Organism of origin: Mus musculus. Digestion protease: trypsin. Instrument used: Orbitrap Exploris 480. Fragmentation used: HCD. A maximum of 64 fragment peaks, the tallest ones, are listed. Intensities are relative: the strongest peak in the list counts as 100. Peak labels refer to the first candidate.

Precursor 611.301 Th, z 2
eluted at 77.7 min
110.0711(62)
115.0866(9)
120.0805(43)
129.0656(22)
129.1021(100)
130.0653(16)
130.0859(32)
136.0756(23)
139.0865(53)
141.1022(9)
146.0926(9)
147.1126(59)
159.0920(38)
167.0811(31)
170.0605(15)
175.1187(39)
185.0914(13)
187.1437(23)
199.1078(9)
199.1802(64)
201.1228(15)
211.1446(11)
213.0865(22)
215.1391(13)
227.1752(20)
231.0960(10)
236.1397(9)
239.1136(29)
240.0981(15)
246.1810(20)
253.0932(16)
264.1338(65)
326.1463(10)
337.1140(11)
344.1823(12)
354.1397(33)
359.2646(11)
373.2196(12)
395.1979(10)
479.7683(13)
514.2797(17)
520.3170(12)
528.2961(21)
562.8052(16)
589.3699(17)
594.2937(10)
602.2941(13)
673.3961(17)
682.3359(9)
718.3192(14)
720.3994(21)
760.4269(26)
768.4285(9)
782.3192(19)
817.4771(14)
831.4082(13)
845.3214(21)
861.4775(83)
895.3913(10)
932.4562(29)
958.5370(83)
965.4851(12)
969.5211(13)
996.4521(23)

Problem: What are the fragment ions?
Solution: [(147.1126, "y1 +K"), (246.1810, "y2 +V"), (359.2646, "y3 +I"), (720.3994, "y6 +MTE"), (965.4851, "y8 +NM"), (129.1021, "y1-H2O"), (130.0859, "y1-NH3"), (239.1136, "b2-H2O"), (240.0981, "b2-NH3"), (354.1397, "b3-NH3"), (845.3214, "b7-H2O"), (602.2941, "precursor-H2O++")]

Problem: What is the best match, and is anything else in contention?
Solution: QQNMMTEIVK (confidence 99%)

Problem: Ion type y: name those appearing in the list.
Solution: y1, y2, y3, y6 and y8.

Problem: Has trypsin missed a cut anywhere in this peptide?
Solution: None present.

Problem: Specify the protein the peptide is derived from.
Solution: Protein diaphanous homolog 2 (Diaph2, O70566), residues 267 to 276.

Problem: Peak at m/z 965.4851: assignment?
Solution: m/z 965.4851: y8, the last 8 residues (NMMTEIVK), charge 1+.